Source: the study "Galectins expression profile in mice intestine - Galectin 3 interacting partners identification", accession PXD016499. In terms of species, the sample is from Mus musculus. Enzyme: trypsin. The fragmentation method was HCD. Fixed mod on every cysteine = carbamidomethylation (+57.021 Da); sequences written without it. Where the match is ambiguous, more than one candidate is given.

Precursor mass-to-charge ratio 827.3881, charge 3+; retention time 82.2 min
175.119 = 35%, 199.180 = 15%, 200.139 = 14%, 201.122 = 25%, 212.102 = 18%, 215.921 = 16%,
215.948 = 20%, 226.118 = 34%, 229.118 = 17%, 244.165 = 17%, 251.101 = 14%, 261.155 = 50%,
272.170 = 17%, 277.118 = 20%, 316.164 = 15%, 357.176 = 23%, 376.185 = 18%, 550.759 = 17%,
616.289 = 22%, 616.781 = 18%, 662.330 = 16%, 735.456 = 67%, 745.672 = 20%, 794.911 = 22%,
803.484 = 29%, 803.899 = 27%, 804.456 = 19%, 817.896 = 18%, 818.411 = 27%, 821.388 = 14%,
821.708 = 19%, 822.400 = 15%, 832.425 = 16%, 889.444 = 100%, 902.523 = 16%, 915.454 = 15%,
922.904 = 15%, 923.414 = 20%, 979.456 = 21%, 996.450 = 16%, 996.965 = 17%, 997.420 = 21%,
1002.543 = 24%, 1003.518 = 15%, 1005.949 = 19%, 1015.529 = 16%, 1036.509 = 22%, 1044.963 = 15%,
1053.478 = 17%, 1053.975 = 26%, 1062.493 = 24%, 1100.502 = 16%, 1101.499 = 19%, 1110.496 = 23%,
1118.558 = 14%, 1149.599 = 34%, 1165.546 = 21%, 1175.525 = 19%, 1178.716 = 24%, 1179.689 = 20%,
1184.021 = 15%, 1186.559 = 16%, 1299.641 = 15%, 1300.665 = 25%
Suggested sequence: IDQLECDHQLIQEALIFDNK with a potassium ion in place of a proton (+37.956 Da); the site is not settled
Estimated confidence: unlikely, 30%
Neutral mass: 2479.142 Da
Fragment assignments:
175.119 = 35% = unassigned, 199.180 = 15% = unassigned, 200.139 = 14% = unassigned, 201.122 = 25% = a2, 212.102 = 18% = unassigned, 215.921 = 16% = unassigned,
215.948 = 20% = unassigned, 226.118 = 34% = unassigned, 229.118 = 17% = b2, 244.165 = 17% = unassigned, 251.101 = 14% = unassigned, 261.155 = 50% = y2,
272.170 = 17% = unassigned, 277.118 = 20% = unassigned, 316.164 = 15% = unassigned, 357.176 = 23% = b3, 376.185 = 18% = y3, 550.759 = 17% = unassigned,
616.289 = 22% = unassigned, 616.781 = 18% = unassigned, 662.330 = 16% = y11-H2O++, 735.456 = 67% = unassigned, 745.672 = 20% = unassigned, 794.911 = 22% = unassigned,
803.484 = 29% = unassigned, 803.899 = 27% = y13++, 804.456 = 19% = unassigned, 817.896 = 18% = unassigned, 818.411 = 27% = unassigned, 821.388 = 14% = precursor-H2O+++,
821.708 = 19% = precursor-NH3+++, 822.400 = 15% = unassigned, 832.425 = 16% = unassigned, 889.444 = 100% = unassigned, 902.523 = 16% = unassigned, 915.454 = 15% = unassigned,
922.904 = 15% = b15++, 923.414 = 20% = unassigned, 979.456 = 21% = b16++, 996.450 = 16% = unassigned, 996.965 = 17% = unassigned, 997.420 = 21% = unassigned,
1002.543 = 24% = unassigned, 1003.518 = 15% = unassigned, 1005.949 = 19% = y16++, 1015.529 = 16% = unassigned, 1036.509 = 22% = unassigned, 1044.963 = 15% = unassigned,
1053.478 = 17% = y17-H2O++, 1053.975 = 26% = y17-NH3++, 1062.493 = 24% = y17++, 1100.502 = 16% = unassigned, 1101.499 = 19% = b18-H2O++, 1110.496 = 23% = b18++,
1118.558 = 14% = unassigned, 1149.599 = 34% = unassigned, 1165.546 = 21% = unassigned, 1175.525 = 19% = y19-NH3++, 1178.716 = 24% = unassigned, 1179.689 = 20% = unassigned,
1184.021 = 15% = y19++, 1186.559 = 16% = unassigned, 1299.641 = 15% = unassigned, 1300.665 = 25% = unassigned